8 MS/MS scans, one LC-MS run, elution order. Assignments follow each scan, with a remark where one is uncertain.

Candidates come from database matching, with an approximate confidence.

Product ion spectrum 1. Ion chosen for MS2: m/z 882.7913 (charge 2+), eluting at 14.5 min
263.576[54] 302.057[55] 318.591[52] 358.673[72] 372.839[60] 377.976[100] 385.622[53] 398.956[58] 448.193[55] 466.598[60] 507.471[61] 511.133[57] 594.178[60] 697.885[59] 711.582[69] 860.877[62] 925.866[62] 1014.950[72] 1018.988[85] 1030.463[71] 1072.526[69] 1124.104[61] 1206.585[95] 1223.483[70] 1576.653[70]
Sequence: no confident match

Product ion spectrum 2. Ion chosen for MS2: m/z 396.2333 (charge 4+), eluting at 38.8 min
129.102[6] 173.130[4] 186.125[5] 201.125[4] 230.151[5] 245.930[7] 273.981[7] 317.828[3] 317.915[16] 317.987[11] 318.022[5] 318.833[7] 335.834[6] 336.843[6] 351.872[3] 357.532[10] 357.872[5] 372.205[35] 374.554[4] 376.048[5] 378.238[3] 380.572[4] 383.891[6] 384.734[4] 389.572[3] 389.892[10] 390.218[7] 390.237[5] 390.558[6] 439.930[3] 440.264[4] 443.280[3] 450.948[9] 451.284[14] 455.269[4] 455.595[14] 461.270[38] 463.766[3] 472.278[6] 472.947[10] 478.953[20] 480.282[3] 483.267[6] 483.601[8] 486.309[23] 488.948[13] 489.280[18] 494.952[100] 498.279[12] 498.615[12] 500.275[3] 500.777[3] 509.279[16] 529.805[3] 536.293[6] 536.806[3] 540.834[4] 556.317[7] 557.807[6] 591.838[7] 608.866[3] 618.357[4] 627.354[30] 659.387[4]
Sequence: VTKAAGTKKQFQKF
Match probability: 85%
Competing matches: -
Formula: C73H120N20O19
Share of listed intensity explained: 33%
Protein's organism: Homo sapiens
Peak annotations: 556.317 = y9++, 591.838 = y10++, 627.354 = y11++, 461.270 = y12+++, 494.952 = y13+++, 201.125 = b2, 443.280 = b9++, 472.947 = b13+++, 173.130 = a2

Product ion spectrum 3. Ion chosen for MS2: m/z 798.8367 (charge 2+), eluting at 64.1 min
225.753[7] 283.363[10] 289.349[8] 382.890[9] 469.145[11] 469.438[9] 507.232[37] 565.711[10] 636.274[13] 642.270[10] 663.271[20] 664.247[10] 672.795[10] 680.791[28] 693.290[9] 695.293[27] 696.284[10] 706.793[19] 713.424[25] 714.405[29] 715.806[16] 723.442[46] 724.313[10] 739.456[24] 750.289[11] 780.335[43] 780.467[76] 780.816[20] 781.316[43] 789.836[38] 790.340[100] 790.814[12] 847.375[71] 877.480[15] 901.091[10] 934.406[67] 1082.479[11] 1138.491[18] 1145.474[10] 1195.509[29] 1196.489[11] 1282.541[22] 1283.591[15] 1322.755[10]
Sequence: GQESGGFSGPGENRSM
Match probability: 99%
Competing matches: -
Formula: C63H97N21O26S
Share of listed intensity explained: 46%
Protein's organism: Homo sapiens
Peak annotations: 507.232 = y4, 636.274 = y5, 693.290 = y6, 790.340 = y7, 847.375 = y8, 934.406 = y9, 1138.491 = y11, 1195.509 = y12, 1282.541 = y13, 663.271 = b7, 680.791 = b14++, 724.313 = b15++, 715.806 = b15-NH3++, 789.836 = parent-H2O++

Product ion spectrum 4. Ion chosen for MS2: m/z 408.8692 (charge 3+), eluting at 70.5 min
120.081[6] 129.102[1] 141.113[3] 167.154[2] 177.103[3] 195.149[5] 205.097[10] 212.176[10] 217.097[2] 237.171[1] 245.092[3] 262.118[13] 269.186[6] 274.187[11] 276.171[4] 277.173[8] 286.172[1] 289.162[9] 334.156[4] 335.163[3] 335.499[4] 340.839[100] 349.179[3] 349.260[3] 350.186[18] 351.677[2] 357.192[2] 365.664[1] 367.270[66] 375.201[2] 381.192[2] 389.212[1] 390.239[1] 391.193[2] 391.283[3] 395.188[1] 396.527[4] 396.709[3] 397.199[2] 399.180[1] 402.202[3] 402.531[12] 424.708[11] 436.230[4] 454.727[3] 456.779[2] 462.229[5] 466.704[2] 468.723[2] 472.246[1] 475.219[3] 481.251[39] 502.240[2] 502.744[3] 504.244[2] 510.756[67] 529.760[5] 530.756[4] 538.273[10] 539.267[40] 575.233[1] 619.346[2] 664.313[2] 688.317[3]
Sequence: FGPMKGGNFGGR
Match probability: 99%
Competing matches: -
Formula: C54H81N17O14S
Share of listed intensity explained: 49%
Peak annotations: 289.162 = y3, 436.230 = y4, 664.313 = y7, 396.709 = y8++, 462.229 = y9++, 510.756 = y10++, 340.839 = y10+++, 539.267 = y11++, 205.097 = b2, 395.188 = b8++, 468.723 = b9++, 502.240 = y10-NH3++, 530.756 = y11-NH3++, 177.103 = a2, 262.118 = int FGG, 357.192 = int PMK, 120.081 = Imm-F, 502.744 = y10-NH3++ isotope

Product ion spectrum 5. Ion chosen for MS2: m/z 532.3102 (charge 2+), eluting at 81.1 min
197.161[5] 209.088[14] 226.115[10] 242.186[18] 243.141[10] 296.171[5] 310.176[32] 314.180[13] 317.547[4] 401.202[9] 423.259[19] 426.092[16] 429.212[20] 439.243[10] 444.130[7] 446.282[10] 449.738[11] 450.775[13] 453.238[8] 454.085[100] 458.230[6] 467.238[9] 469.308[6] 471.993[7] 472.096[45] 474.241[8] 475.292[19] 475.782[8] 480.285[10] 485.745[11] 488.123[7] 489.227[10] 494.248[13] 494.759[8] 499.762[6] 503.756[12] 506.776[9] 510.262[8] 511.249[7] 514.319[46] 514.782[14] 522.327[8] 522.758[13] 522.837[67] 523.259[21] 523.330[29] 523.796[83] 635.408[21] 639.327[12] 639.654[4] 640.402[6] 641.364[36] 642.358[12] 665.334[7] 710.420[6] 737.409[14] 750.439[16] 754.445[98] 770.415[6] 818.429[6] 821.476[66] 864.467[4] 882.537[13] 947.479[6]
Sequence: NKADVILKY
Match probability: 99%
Competing matches: -
Formula: C49H82N12O14
Share of listed intensity explained: 44%
Peak annotations: 310.176 = y2, 423.259 = y3, 635.408 = y5, 750.439 = y6, 821.476 = y7, 475.292 = y8++, 243.141 = b2, 314.180 = b3, 429.212 = b4, 641.364 = b6, 754.445 = b7, 882.537 = b8, 226.115 = b2-NH3, 296.171 = b3-H2O, 510.262 = b5-H2O, 511.249 = b5-NH3, 737.409 = b7-NH3, 523.796 = parent-NH3++, 242.186 = int LK

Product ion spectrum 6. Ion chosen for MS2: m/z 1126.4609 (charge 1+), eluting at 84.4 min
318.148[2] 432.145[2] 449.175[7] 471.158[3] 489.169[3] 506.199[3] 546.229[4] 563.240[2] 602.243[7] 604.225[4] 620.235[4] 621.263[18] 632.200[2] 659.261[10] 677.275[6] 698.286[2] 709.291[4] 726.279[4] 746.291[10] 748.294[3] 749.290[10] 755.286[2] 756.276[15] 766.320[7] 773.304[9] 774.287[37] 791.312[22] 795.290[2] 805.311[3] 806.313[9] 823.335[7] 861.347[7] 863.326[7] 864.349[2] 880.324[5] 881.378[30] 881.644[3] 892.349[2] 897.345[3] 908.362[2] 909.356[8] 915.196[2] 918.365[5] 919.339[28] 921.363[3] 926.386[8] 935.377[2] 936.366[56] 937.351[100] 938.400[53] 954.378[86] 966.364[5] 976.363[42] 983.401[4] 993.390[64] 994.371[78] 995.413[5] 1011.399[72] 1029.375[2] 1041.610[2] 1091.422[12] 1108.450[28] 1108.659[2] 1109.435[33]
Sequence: MGGPYGGGNYGP
Match probability: 99%
Competing matches: -
Formula: C49H67N13O16S
Share of listed intensity explained: 75%
Protein's organism: Homo sapiens
Peak annotations: 621.263 = y7, 881.378 = y9, 938.400 = y10, 995.413 = y11, 677.275 = b8, 791.312 = b9, 954.378 = b10, 1011.399 = b11, 864.349 = y9-NH3, 602.243 = b7-H2O, 659.261 = b8-H2O, 773.304 = b9-H2O, 774.287 = b9-NH3, 936.366 = b10-H2O, 937.351 = b10-NH3, 993.390 = b11-H2O, 994.371 = b11-NH3, 926.386 = a10, 983.401 = a11, 1108.450 = parent-H2O, 1109.435 = parent-NH3, 546.229 = int PYGGGN

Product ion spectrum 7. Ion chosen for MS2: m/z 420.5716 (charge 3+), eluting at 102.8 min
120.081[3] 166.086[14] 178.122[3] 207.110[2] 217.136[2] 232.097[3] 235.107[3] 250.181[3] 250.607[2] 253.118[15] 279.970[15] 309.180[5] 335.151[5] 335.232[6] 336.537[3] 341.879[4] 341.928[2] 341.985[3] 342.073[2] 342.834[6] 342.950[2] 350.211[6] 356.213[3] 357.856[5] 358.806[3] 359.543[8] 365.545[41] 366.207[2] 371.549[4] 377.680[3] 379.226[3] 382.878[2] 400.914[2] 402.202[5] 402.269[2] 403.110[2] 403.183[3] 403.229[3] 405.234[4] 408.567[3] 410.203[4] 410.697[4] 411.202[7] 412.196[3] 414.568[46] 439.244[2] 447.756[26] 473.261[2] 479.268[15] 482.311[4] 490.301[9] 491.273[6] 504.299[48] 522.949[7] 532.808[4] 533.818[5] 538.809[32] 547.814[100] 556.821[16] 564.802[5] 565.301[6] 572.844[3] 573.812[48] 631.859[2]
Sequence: IPRSFRHLSF
Match probability: 95%
Competing matches: -
Formula: C59H90N18O13
Share of listed intensity explained: 58%
Protein's organism: Homo sapiens
Peak annotations: 166.086 = y1, 253.118 = y2, 573.812 = y9++, 382.878 = y9+++, 379.226 = b6++, 447.756 = b7++, 504.299 = b8++, 547.814 = b9++, 235.107 = y2-H2O, 564.802 = y9-H2O++, 565.301 = y9-NH3++, 439.244 = b7-NH3++, 538.809 = b9-H2O++, 414.568 = parent-H2O+++, 120.081 = Imm-F

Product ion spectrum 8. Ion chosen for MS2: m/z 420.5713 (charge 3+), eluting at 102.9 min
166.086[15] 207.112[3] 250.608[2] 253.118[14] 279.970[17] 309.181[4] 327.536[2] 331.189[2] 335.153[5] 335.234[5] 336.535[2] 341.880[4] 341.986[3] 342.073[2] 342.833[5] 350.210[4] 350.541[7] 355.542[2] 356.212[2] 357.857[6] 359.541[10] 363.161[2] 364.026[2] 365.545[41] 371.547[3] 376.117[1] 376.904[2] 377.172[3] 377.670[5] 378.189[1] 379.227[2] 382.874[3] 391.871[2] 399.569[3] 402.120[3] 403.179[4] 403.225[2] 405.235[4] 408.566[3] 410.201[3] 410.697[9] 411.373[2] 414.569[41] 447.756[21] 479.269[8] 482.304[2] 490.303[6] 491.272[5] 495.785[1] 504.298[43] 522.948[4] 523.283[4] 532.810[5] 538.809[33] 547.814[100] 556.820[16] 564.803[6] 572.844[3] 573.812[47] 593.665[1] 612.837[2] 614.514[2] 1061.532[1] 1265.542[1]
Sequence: IPRSFRHLSF
Match probability: 95%
Competing matches: -
Formula: C59H90N18O13
Share of listed intensity explained: 57%
Protein's organism: Homo sapiens
Peak annotations: 166.086 = y1, 253.118 = y2, 573.812 = y9++, 382.874 = y9+++, 379.227 = b6++, 447.756 = b7++, 504.298 = b8++, 547.814 = b9++, 564.803 = y9-H2O++, 495.785 = b8-NH3++, 538.809 = b9-H2O++, 414.569 = parent-H2O+++

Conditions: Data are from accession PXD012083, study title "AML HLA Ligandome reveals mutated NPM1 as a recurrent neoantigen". Sample species: Homo sapiens. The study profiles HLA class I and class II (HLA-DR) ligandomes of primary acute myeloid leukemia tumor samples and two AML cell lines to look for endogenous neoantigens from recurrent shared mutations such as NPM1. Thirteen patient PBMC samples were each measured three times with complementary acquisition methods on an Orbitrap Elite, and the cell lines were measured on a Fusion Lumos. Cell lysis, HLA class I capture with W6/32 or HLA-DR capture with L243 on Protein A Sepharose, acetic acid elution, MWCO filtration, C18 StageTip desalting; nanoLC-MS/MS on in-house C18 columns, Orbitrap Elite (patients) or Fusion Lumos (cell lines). Sample conditions: material: peripheral blood mononuclear cells; clinical group: acute myeloid leukemia; extract: HLA-bound peptides (immunoprecipitation). The spectra come from peptides that were not subjected to protease digestion. Tandem mass spectra were obtained by CID.